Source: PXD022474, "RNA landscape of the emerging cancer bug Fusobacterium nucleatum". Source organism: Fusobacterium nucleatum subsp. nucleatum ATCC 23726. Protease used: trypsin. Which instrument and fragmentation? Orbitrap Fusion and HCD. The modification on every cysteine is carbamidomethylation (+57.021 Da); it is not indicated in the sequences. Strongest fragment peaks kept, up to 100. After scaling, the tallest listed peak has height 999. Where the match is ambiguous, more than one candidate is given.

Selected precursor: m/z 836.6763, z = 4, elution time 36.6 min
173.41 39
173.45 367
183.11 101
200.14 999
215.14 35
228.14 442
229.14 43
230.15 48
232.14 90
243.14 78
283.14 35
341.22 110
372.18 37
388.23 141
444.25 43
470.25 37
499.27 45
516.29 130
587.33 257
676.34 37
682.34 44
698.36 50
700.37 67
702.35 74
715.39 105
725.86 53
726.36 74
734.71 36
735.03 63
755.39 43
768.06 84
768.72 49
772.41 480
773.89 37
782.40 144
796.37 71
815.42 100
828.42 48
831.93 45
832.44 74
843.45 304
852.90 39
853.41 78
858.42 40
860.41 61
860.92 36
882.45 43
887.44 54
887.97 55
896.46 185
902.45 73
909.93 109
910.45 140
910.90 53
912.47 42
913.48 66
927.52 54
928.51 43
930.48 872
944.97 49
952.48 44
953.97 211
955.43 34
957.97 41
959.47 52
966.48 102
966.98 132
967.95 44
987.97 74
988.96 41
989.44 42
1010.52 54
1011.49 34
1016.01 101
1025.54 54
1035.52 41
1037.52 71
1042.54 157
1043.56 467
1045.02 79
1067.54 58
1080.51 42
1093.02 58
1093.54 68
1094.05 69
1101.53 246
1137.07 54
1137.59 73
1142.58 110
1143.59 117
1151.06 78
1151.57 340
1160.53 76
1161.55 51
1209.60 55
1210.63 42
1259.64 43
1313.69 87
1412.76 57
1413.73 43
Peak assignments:
a2	200.14
int. LE-CO	215.14
b2	228.14
int. TK	230.15
y2	232.14
int. LE	243.14
int. PAN	283.14
b3	341.22
int. LEE	372.18
y4	388.23
int. TKVD	444.25
y5-NH3	499.27
y5	516.29
y6	587.33
b6-H2O	682.34
y7-NH3	698.36
y7	715.39
y8-NH3	755.39
y8	772.41
y9	843.45
b15²⁺	860.41
y18²⁺	896.46
b16²⁺	909.93
y10-H2O	912.47
b8	927.52
y10	930.48
y19-H2O²⁺	944.97
y19²⁺	953.97
b17²⁺	966.48
b17²⁺ isotope	966.98
y20²⁺	1010.52
b18²⁺	1016.01
y11-H2O	1025.54
b19-H2O²⁺	1035.52
b9	1042.54
y11	1043.56
y21²⁺	1067.54
b20-NH3²⁺	1093.02
y22-H2O²⁺	1094.05
b20²⁺	1101.53
y23-H2O²⁺	1142.58
b21²⁺	1151.06
y23²⁺	1151.57
b11	1210.63
y14	1313.69
y15	1412.76
Shortlist:
  NILEETKVDPANIDEVIVGNVLSAGQAQGVGR, carrying a calcium ion in place of two protons (+37.947 Da) at an undetermined site, probability 0.90
From protein: Acetyl-CoA C-acetyltransferase (atoB, D5RE94)
Position in protein: 36-67
Measured neutral mass: 3342.676 Da